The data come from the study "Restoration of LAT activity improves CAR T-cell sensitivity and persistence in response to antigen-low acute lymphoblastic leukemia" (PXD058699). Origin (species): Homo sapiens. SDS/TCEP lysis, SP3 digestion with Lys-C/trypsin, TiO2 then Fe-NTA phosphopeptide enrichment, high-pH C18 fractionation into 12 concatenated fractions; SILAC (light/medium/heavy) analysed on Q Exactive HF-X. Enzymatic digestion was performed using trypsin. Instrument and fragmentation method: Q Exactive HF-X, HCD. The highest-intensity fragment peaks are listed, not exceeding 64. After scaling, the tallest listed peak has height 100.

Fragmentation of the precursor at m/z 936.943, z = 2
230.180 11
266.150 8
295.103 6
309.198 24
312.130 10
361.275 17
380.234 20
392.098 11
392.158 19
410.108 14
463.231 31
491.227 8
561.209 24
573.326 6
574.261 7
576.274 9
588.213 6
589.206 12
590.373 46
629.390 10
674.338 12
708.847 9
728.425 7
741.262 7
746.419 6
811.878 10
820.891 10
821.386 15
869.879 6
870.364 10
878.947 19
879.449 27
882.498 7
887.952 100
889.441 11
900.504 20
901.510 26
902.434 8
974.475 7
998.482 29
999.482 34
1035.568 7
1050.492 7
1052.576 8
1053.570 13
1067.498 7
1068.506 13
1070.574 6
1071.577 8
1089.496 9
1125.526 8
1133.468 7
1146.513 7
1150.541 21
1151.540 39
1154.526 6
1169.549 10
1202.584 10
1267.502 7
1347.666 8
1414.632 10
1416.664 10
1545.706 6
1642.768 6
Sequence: K[Label:2H(4)]PEDVLDDDDAGS[Phospho]APLK[Label:2H(4)] (prob. 99%)
PTMs: a SILAC label on K1, phosphorylation on S13 and a SILAC label on K17; Elemental formula: C75H114[2H]8N19O34P; Theoretical neutral mass: 1871.8641 Da; Explained intensity: 24%; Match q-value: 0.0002; From protein: Basigin (BSG, P35613); Position in protein: 350-366; Protein's organism: Homo sapiens; Precursor neutral mass: 1871.871 Da; Residues the ladder does not order: K1-P2, E3-V5, L6-D10, A11-A14, P15-K17
Annotated peaks:
m/z 887.952: precursor-H3PO4++
m/z 361.275: y3
m/z 230.180: b2
m/z 1414.632: b14-H3PO4
m/z 1416.664: y14-H3PO4
m/z 1202.584: y12-H3PO4
m/z 629.390: y7-H3PO4
m/z 1089.496: y11-H3PO4
m/z 708.847: y14-H3PO4++
m/z 1146.513: b10
m/z 974.475: y10-H3PO4
m/z 1545.706: y15-H3PO4
m/z 1642.768: y16-H3PO4
m/z 573.326: b5